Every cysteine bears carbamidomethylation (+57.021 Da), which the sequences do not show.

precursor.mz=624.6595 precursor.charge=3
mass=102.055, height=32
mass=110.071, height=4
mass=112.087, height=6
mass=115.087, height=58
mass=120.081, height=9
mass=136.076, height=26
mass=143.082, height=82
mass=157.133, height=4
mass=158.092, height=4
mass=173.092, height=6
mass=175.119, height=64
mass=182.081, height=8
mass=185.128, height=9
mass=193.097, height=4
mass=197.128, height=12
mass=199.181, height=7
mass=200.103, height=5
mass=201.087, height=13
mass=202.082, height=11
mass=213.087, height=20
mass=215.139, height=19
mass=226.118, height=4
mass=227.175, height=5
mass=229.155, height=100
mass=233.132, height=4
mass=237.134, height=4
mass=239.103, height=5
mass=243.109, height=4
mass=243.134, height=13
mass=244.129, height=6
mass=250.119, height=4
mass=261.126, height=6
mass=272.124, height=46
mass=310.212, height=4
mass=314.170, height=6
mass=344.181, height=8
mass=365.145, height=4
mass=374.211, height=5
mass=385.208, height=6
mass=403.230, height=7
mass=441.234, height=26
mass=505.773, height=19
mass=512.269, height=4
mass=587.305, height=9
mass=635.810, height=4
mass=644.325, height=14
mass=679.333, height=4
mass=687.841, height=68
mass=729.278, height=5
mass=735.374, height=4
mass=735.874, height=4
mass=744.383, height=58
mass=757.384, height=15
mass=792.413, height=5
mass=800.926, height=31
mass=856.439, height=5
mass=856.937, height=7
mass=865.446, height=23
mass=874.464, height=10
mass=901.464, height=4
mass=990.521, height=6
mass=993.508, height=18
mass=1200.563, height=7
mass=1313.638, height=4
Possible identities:
1. AAELLSNYPRPQEIDR (99%)
Chemical formula: C81H130N24O27; Error: +1.6 ppm; Share of listed intensity explained: 71%; Taxon: Synechococcus elongatus; Observed mass: 1870.957 Da
Fragment annotation:
mass=102.055, height=32 "immonium E"
mass=110.071, height=4 "?"
mass=112.087, height=6 "immonium R-NH3"
mass=115.087, height=58 "a2+"
mass=120.081, height=9 "?"
mass=136.076, height=26 "immonium Y"
mass=143.082, height=82 "b2+"
mass=157.133, height=4 "?"
mass=158.092, height=4 "y1-NH3+"
mass=173.092, height=6 "internal AE-CO"
mass=175.119, height=64 "y1+"
mass=182.081, height=8 "?"
mass=185.128, height=9 "?"
mass=193.097, height=4 "?"
mass=197.128, height=12 "?"
mass=199.181, height=7 "internal LL-CO"
mass=200.103, height=5 "?"
mass=201.087, height=13 "internal AE"
mass=202.082, height=11 "internal SN"
mass=213.087, height=20 "?"
mass=215.139, height=19 "internal EL-CO"
mass=226.118, height=4 "internal PQ"
mass=227.175, height=5 "internal LL"
mass=229.155, height=100 "?"
mass=233.132, height=4 "?"
mass=237.134, height=4 "?"
mass=239.103, height=5 "?"
mass=243.109, height=4 "?"
mass=243.134, height=13 "internal EL"
mass=244.129, height=6 "a3+"
mass=250.119, height=4 "?"
mass=261.126, height=6 "?"
mass=272.124, height=46 "b3+"
mass=310.212, height=4 "?"
mass=314.170, height=6 "internal AEL"
mass=344.181, height=8 "?"
mass=365.145, height=4 "internal SNY"
mass=374.211, height=5 "?"
mass=385.208, height=6 "b4+"
mass=403.230, height=7 "y3+"
mass=441.234, height=26 "?"
mass=505.773, height=19 "y8++"
mass=512.269, height=4 "?"
mass=587.305, height=9 "y9++"
mass=635.810, height=4 "y10-NH3++"
mass=644.325, height=14 "y10++"
mass=679.333, height=4 "y11-NH3++"
mass=687.841, height=68 "y11++"
mass=729.278, height=5 "?"
mass=735.374, height=4 "b13++"
mass=735.874, height=4 "y12-NH3++"
mass=744.383, height=58 "y12++"
mass=757.384, height=15 "y6+"
mass=792.413, height=5 "y13-NH3++"
mass=800.926, height=31 "y13++"
mass=856.439, height=5 "y14-H2O++"
mass=856.937, height=7 "y14-NH3++"
mass=865.446, height=23 "y14++"
mass=874.464, height=10 "?"
mass=901.464, height=4 "?"
mass=990.521, height=6 "?"
mass=993.508, height=18 "y8-NH3+"
mass=1200.563, height=7 "?"
mass=1313.638, height=4 "?"

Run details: Derived from Synechococcus elongatus PCC 7942 = FACHB-805. Conditions of this sample: strain: PCC 7942; material: isolated thylakoid membranes; genotype: wild type; medium: BG11; treatment: growth light (40 µmol photons m-2 s-1); time: 14 days. Digestion was done with trypsin. Acquired on Q Exactive.